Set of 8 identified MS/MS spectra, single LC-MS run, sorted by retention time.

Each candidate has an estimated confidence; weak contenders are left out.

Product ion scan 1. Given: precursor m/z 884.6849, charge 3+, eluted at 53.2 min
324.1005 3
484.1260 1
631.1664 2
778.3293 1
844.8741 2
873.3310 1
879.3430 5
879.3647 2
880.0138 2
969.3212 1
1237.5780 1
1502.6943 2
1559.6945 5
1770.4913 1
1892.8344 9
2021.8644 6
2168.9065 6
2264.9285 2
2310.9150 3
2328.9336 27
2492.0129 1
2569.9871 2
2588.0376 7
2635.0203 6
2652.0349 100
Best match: C[Carbamidomethyl]YC[Carbamidomethyl]M[Oxidation]EGFEGQHC[Carbamidomethyl]ETEIEESLK
Chance of being right: 90%
Share of listed intensity explained: 86% | Residues the ladder does not order: G6-F7, Q10-H11, C12-K21
Peak labels: [(324.1005, "b2"), (484.1260, "b3"), (631.1664, "b4"), (844.8741, "y14 2+"), (1237.5780, "y10"), (1502.6943, "y12"), (1559.6945, "y13"), (1892.8344, "y16"), (2021.8644, "y17"), (2168.9065, "y18"), (2264.9285, "y19-CH4SO"), (2310.9150, "y19-H2O"), (2328.9336, "y19"), (2492.0129, "y20"), (2652.0349, "p")]

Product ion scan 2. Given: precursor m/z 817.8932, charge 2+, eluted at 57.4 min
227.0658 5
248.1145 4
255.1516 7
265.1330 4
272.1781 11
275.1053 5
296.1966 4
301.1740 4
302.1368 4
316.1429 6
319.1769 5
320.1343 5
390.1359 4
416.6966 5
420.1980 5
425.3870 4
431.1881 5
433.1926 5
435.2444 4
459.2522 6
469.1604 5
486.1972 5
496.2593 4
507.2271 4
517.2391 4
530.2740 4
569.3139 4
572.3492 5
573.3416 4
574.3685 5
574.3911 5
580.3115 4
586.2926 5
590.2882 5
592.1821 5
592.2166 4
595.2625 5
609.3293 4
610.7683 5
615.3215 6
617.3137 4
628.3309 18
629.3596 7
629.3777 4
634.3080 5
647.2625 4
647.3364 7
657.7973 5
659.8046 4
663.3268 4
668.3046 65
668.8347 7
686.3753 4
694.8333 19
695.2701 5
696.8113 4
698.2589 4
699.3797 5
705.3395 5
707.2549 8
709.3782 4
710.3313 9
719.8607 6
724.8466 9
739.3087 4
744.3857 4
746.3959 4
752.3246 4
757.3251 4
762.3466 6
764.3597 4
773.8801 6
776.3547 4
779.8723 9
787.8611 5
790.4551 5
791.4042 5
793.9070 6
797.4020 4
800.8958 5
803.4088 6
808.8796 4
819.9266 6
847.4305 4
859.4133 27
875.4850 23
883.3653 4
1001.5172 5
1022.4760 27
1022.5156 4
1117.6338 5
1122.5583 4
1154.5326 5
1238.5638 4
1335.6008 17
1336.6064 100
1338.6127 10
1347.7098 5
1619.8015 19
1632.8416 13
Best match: WLPSEYDDGISQPK
Chance of being right: 99%
Share of listed intensity explained: 24% | Residues the ladder does not order: P3-E5, G9-I10, S11-K14
Peak labels: [(272.1781, "a2"), (459.2522, "y4"), (610.7683, "y11-H2O 2+"), (629.3596, "y6"), (668.3046, "y12 2+"), (724.8466, "y13 2+"), (744.3857, "y7"), (776.3547, "b6"), (808.8796, "p-H2O 2+"), (859.4133, "y8"), (1022.4760, "y9"), (1335.6008, "y12")]

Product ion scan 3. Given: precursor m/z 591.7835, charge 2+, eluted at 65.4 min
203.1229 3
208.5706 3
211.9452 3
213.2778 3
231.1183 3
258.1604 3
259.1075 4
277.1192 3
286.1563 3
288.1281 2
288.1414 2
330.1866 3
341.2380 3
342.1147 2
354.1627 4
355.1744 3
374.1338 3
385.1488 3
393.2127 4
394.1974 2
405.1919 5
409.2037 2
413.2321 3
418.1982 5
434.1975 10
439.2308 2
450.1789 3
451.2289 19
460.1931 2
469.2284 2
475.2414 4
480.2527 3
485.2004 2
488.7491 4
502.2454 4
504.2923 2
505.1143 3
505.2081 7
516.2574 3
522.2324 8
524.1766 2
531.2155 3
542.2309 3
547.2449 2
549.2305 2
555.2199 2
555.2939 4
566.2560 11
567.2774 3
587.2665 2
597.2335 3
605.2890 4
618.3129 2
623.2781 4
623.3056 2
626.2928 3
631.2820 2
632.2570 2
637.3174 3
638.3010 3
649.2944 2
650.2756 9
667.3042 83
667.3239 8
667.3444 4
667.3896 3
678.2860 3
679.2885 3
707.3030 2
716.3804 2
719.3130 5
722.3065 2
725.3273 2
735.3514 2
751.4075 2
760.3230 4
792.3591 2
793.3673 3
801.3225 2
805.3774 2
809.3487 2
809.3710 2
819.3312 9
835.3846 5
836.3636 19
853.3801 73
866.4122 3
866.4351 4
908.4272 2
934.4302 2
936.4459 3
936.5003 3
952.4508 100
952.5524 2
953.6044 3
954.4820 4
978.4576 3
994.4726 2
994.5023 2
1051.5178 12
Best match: MVVWTDFER
Chance of being right: 99%
Share of listed intensity explained: 57% | Residues the ladder does not order: F7-R9
Peak labels: [(203.1229, "a2"), (231.1183, "b2"), (258.1604, "internal VW-CO"), (259.1075, "internal FE-H2O"), (277.1192, "internal FE"), (286.1563, "internal VW"), (330.1866, "b3"), (451.2289, "y3"), (549.2305, "y4-NH3"), (566.2560, "y4"), (649.2944, "y5-H2O"), (650.2756, "y5-NH3"), (667.3042, "y5"), (836.3636, "y6-NH3"), (853.3801, "y6"), (952.4508, "y7"), (1051.5178, "y8")]

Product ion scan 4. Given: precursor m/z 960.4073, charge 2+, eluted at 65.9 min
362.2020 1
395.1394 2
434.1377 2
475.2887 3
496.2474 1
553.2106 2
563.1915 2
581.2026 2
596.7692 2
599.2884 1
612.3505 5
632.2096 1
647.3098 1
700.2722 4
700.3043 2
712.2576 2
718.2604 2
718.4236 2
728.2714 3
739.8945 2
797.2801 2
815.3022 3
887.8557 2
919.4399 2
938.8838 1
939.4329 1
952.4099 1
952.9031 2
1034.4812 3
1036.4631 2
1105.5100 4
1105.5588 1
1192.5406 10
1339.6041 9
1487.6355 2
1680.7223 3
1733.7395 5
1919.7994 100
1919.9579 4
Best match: ADC[Carbamidomethyl]SFFSADC[Carbamidomethyl]FHLSQK
Chance of being right: 99%
Share of listed intensity explained: 83% | Residues the ladder does not order: A1-D2, C3-S4, C10-F11, S14-K16
Peak labels: [(362.2020, "y3"), (395.1394, "internal C[Carbamidomethyl]SF"), (434.1377, "b4"), (475.2887, "y4"), (553.2106, "a5"), (563.1915, "b5-H2O"), (581.2026, "b5"), (596.7692, "y10 2+"), (612.3505, "y5"), (700.2722, "a6"), (728.2714, "b6"), (797.2801, "b7-H2O"), (815.3022, "b7"), (919.4399, "y7"), (1034.4812, "y8"), (1105.5100, "y9"), (1192.5406, "y10"), (1339.6041, "y11"), (1733.7395, "y14"), (1919.7994, "p")]

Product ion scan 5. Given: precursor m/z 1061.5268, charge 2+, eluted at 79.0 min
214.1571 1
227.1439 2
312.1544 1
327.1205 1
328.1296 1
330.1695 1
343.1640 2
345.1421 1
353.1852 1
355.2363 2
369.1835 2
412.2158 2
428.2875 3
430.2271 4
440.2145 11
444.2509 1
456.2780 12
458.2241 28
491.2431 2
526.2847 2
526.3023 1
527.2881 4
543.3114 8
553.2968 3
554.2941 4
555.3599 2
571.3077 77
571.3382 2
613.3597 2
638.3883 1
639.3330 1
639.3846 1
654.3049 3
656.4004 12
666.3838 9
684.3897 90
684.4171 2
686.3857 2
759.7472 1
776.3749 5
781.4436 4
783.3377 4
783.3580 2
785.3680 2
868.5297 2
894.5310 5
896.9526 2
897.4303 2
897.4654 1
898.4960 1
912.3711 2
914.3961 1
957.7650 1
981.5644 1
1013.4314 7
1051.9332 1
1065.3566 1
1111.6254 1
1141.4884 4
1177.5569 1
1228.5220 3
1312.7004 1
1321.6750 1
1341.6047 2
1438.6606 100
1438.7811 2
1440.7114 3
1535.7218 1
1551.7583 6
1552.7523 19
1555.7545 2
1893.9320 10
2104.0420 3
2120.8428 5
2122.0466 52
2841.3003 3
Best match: DITGAIIPLSQTEEYC[Carbamidomethyl]GVR
Chance of being right: 99%
Share of listed intensity explained: 81% | Residues the ladder does not order: D1-I2, G4-A5, C16-R19
Peak labels: [(312.1544, "b3-H2O"), (330.1695, "b3"), (355.2363, "internal GAII"), (369.1835, "b4-H2O"), (430.2271, "a5"), (440.2145, "b5-H2O"), (458.2241, "b5"), (491.2431, "y4"), (543.3114, "a6"), (553.2968, "b6-H2O"), (571.3077, "b6"), (654.3049, "y5"), (656.4004, "a7"), (666.3838, "b7-H2O"), (684.3897, "b7"), (776.3749, "y13 2+"), (781.4436, "b8"), (783.3377, "y6"), (894.5310, "b9"), (896.9526, "y16 2+"), (912.3711, "y7"), (981.5644, "b10"), (1013.4314, "y8"), (1141.4884, "y9"), (1228.5220, "y10"), (1321.6750, "b13-H2O"), (1341.6047, "y11"), (1438.6606, "y12"), (1551.7583, "y13"), (1893.9320, "y17"), (2122.0466, "p")]

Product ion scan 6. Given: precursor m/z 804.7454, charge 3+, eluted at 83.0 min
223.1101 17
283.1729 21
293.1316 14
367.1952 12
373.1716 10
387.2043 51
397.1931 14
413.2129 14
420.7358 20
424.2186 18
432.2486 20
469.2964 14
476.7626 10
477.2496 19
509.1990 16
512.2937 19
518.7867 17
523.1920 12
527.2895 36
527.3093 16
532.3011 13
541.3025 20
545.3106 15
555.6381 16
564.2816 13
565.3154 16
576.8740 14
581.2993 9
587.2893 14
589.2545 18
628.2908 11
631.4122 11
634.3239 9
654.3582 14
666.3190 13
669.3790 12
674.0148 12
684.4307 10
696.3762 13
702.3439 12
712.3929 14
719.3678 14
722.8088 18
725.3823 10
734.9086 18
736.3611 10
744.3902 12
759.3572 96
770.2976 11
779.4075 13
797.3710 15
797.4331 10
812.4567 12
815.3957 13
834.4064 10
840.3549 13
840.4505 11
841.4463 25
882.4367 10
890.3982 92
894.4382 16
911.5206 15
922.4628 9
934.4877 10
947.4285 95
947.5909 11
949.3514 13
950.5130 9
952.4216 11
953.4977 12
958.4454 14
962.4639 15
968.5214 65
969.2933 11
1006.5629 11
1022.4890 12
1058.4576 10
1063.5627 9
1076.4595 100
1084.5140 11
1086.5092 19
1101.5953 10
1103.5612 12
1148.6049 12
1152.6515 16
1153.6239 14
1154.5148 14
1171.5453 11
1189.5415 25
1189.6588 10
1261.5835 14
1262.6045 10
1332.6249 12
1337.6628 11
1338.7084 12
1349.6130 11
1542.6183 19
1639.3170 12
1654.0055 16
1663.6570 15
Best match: VTVQGGGIQQIAALEGMGLSDPDR
Chance of being right: 99%
Share of listed intensity explained: 38% | Residues the ladder does not order: V1-I8, S20-D21, P22-R24
Peak labels: [(373.1716, "internal GLSD"), (387.2043, "y3"), (581.2993, "b7-H2O"), (589.2545, "y5"), (666.3190, "y13 2+"), (702.3439, "y6"), (712.3929, "b8"), (759.3572, "y7"), (812.4567, "a9"), (840.4505, "b9"), (890.3982, "y8"), (947.4285, "y9"), (950.5130, "b10-H2O"), (968.5214, "b10"), (1058.4576, "y10-H2O"), (1063.5627, "b11-H2O"), (1076.4595, "y10"), (1152.6515, "b12"), (1171.5453, "y11-H2O"), (1189.5415, "y11")]

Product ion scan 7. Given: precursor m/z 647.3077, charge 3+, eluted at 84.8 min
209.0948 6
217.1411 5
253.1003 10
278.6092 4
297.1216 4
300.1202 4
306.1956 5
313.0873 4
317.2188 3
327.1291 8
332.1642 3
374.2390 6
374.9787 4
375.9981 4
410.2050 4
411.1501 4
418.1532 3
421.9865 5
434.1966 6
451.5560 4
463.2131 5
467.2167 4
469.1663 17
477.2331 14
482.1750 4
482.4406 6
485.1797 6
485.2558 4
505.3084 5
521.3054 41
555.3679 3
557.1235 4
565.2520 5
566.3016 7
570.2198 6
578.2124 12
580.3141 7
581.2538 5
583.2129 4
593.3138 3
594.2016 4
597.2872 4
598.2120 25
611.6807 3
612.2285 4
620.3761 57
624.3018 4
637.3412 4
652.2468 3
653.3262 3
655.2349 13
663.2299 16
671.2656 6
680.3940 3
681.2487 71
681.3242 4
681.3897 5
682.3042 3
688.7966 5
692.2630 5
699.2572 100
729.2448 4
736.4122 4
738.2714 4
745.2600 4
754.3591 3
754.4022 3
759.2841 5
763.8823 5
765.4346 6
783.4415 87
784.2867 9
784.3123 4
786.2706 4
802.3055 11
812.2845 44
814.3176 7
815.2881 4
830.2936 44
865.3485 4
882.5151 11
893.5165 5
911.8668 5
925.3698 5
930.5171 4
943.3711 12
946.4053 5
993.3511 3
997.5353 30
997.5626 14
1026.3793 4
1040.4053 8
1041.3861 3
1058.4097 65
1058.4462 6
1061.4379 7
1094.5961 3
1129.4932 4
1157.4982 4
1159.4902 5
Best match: DHTDETMLDVYVFGIGK
Chance of being right: 99%
Share of listed intensity explained: 62% | Residues the ladder does not order: D1-D4, I15-K17
Peak labels: [(317.2188, "y3"), (374.2390, "y4"), (410.2050, "internal YVF"), (469.1663, "b4"), (477.2331, "internal DVYV"), (521.3054, "y5"), (598.2120, "b5"), (620.3761, "y6"), (671.2656, "a6"), (681.2487, "b6-H2O"), (699.2572, "b6"), (783.4415, "y7"), (802.3055, "a7"), (812.2845, "b7-H2O"), (830.2936, "b7"), (882.5151, "y8"), (925.3698, "b8-H2O"), (943.3711, "b8"), (997.5353, "y9"), (1040.4053, "b9-H2O"), (1058.4097, "b9")]

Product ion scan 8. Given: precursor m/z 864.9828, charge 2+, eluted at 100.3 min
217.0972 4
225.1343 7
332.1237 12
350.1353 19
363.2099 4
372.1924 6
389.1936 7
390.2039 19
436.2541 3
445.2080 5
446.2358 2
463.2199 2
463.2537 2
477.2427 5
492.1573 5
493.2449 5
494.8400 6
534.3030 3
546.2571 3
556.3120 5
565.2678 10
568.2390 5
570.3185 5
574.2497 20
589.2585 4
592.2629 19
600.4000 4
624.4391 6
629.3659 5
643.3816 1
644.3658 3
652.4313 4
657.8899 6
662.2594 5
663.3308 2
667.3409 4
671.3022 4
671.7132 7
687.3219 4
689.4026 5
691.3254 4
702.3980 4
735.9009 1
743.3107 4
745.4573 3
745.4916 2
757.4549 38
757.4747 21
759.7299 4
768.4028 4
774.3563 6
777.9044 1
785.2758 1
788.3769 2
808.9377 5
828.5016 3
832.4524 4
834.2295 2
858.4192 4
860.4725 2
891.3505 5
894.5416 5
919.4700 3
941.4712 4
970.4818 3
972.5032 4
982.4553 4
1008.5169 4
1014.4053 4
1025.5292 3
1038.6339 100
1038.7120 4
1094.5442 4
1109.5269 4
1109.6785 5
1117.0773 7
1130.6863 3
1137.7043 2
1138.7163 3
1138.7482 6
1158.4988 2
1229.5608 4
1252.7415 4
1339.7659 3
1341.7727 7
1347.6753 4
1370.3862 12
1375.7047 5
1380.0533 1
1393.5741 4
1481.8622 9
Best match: [Acetyl]-SIFSDVPLAPPVAVFK
Chance of being right: 90%
Share of listed intensity explained: 45% | Residues the ladder does not order: S1-F3, P10-K16
Peak labels: [(332.1237, "internal FSD-H2O"), (350.1353, "internal FSD"), (372.1924, "b3-H2O"), (390.2039, "b3"), (463.2199, "internal IFSD"), (477.2427, "b4"), (574.2497, "b5-H2O"), (592.2629, "b5"), (643.3816, "y6-NH3"), (691.3254, "b6"), (757.4549, "y7"), (788.3769, "b7"), (828.5016, "y8"), (972.5032, "b9"), (1038.6339, "y10"), (1137.7043, "y11"), (1138.7163, "y11 M+1"), (1252.7415, "y12"), (1339.7659, "y13")]

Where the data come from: The proteins were cleaved with trypsin. The measurements were made on timsTOF Pro.